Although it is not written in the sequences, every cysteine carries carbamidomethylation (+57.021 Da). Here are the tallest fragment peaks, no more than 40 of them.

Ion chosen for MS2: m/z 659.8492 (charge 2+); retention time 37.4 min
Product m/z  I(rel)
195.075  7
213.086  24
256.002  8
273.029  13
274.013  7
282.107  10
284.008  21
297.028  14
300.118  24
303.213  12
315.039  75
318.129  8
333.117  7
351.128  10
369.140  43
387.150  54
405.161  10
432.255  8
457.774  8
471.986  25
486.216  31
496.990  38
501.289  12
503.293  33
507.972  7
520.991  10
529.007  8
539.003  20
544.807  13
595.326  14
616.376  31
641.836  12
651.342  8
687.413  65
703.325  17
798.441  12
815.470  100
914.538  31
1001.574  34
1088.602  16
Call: (ac)-STSSVQALAERK 99%
Molecular formula: C54H95N17O21 | Calculated mass: 1317.6888 Da | From protein: Syntaxin-6 (STX6, O43752) | Observed mass: 1317.684 Da
Assignments:
* 815.470 = y7
* 687.413 = y6
* 387.150 = b4-H2O
* 1001.574 = y9
* 503.293 = y4
* 616.376 = y5
* 486.216 = b5-H2O
* 914.538 = y8
* 213.086 = b2-H2O
* 300.118 = b3-H2O
* 703.325 = b7
* 1088.602 = y10
* 595.326 = y11^2+
* 544.807 = y10^2+
* 303.213 = y2
* 798.441 = y7-NH3
* 501.289 = y9^2+
* 405.161 = b4
* 432.255 = y3
* 651.342 = precursor-NH3^2+
* 457.774 = y8^2+
* 318.129 = b3

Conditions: The sample under study is from Homo sapiens. The spectra were recorded with HCD fragmentation.